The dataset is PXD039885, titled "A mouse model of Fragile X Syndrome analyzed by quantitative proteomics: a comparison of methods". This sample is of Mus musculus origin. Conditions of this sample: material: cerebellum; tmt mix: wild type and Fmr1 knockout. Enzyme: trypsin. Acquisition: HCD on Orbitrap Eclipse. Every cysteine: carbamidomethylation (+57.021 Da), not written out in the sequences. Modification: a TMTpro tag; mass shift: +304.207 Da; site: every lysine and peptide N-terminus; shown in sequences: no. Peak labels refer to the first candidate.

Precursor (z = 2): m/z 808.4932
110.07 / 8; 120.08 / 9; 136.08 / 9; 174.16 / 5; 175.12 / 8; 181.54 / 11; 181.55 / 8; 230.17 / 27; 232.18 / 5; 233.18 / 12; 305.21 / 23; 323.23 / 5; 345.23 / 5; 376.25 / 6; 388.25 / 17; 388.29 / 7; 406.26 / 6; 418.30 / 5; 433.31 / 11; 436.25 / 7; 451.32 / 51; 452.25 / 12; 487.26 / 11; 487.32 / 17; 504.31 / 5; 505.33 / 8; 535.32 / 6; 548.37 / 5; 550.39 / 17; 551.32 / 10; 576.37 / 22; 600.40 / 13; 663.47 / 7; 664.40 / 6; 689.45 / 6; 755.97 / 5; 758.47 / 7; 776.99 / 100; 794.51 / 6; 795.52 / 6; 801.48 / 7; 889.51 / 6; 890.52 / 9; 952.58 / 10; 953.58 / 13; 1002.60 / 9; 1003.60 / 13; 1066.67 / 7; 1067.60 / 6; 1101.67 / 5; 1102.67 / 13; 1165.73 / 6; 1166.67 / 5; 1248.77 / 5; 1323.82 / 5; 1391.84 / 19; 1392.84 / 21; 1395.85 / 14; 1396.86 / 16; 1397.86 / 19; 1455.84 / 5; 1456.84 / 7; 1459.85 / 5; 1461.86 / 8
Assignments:
- 451.32: y1
- 550.39: y2
- 663.47: y3
- 794.51: y4
- 952.58: y6
- 452.25: b1
- 551.32: b2
- 664.40: b3
- 433.31: y1-H2O
- 487.32: b2-CH4SO
- 600.40: b3-CH4SO
- 758.47: b5-CH4SO
- 889.51: b6-CH4SO
- 1002.60: b7-CH4SO
- 1101.67: b8-CH4SO
- 305.21: cleaved tag
- 795.52: y4 M+1
Peptide: M[+15.9949]VIGTMLVK
Posterior probability: 0.99
Modifications: oxidation on M1
Theoretical neutral mass: 1614.9698 Da
Precursor error: +1.3 ppm
Intensity explained: 29%
Backbone bonds with an ion: 7 of 8
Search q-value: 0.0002
Residues whose order the peaks leave open: G4-T5